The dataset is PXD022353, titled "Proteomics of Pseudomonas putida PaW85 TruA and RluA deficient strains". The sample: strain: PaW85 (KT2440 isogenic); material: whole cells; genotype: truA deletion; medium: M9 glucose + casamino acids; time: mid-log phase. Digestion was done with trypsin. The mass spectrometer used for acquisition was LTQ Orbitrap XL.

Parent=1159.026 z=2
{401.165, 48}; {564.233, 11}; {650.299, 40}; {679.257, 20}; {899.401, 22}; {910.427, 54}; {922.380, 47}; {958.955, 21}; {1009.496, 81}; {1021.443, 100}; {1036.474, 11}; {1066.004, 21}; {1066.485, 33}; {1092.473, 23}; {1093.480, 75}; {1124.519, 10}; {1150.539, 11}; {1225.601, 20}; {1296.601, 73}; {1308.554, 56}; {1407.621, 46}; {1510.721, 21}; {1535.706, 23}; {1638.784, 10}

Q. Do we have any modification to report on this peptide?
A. Yes, the peptide bears carbamidomethylation on C17.

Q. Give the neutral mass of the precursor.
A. 2316.037 Da. Working: subtract the proton mass 1.00728 from the m/z, then multiply by 2.

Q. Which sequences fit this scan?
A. ADVDYDKDVATDVKFDC(+57.02)VEL
Conf.: 99%

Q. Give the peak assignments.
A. 910.427 y7+; 1009.496 y8+; 1124.519 y9+; 1225.601 y10+; 1296.601 y11+; 1510.721 y13+; 1638.784 y14+; 958.955 y16++; 1066.004 y18++; 401.165 b4+; 564.233 b5+; 679.257 b6+; 922.380 b8+; 1021.443 b9+; 1092.473 b10+; 1308.554 b12+; 1407.621 b13+; 1535.706 b14+; 899.401 b16++; 1093.480 b19++; 1150.539 parent-NH3++

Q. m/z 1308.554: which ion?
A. At m/z 1308.554: b12+, corresponding to the first 12 residues (ADVDYDKDVATD), charge 1+.